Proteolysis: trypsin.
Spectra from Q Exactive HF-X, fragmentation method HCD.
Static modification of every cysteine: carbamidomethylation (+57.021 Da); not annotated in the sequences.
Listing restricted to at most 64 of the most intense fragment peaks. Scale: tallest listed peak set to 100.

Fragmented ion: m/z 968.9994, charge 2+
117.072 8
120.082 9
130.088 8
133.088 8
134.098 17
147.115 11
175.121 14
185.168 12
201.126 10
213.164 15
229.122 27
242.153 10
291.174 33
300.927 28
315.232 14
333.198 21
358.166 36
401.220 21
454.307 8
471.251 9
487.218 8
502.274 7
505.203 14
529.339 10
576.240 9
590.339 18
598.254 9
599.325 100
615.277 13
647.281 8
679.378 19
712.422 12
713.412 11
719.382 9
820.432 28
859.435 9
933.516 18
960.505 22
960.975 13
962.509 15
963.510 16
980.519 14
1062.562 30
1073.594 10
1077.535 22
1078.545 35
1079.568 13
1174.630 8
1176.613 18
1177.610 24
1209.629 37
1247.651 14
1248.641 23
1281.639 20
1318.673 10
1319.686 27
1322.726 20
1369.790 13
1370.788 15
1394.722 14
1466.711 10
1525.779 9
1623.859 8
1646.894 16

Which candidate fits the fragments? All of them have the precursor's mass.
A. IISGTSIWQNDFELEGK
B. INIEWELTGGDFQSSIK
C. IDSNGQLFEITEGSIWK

C - IDSNGQLFEITEGSIWK.

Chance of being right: 99%
Annotated peaks:
ion	m/z
F immonium	120.08
y1-NH3	130.09
y1	147.12
a2	201.13
b2	229.12
y2	333.20
b5	487.22
y5	590.34
b6-NH3	598.25
b6	615.28
y6	719.38
y7	820.43
y8	933.52
y9	1062.56
y10	1209.63
y11	1322.73
Apparently also in the isolation window: IDELM[Oxidation]AAVDSYIPTPER, 2+, precursor 968.48. Ions: y1 175.12, b3 358.17, y3 401.22, b4 471.25, y5 599.33, b8 859.44, y8 962.51, y9 1077.54, y10 1176.61, y11 1247.65